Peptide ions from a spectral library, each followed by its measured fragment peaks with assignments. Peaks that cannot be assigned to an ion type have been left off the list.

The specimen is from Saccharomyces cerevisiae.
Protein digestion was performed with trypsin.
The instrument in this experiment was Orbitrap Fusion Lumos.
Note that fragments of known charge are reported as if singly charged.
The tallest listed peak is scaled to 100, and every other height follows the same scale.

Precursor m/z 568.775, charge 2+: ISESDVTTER
183.113 14 b2-18
201.123 47 b2
304.162 66 y2
312.156 12 b3-18
506.258 50 y4
605.328 37 y5
720.353 13 y6
807.385 92 y7
936.426 68 y8
1023.461 100 y9
Confidence: high

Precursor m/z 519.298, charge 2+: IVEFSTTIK
185.092 4 int TT-18
185.165 67 a2
201.124 6 int VE-28
203.103 3 int TT
213.160 24 b2
229.119 5 int VE
260.198 5 y2
342.202 2 b3
361.245 7 y3
462.295 3 y4
549.326 9 y5
678.384 2 y6-18
696.395 24 y6
807.428 10 y7-18
825.437 100 y7
924.505 33 y8
Confidence: high

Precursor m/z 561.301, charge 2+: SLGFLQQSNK
201.124 22 b2
205.097 4 int GF
240.135 2 b3-18
242.150 4 int LQ
244.130 1 y2-17
257.125 2 int QQ
258.145 15 b3
261.156 5 y2
318.182 4 int LGF
348.188 9 y3
359.197 3 y6(2+)
370.209 2 int LQQ
377.219 7 a4
387.203 2 b4-18
405.214 3 b4
446.240 2 int GFLQ
458.236 4 y4-18
459.221 6 y4-17
476.247 12 y4
586.295 6 y5-18
587.279 10 y5-17
604.306 16 y5
700.364 2 y6-17
717.390 36 y6
864.456 15 y7
903.470 2 y8-18
904.454 7 y8-17
921.479 100 y8
Confidence: high

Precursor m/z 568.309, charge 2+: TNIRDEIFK
216.098 5 b2
276.171 3 y2-18
294.182 24 y2
600.314 5 b5
701.357 6 a6
729.354 54 b6
807.431 4 y6
814.444 6 a7
842.438 59 b7
920.524 3 y7
961.512 25 a8
989.507 36 b8
1135.610 100 precursor
Confidence: high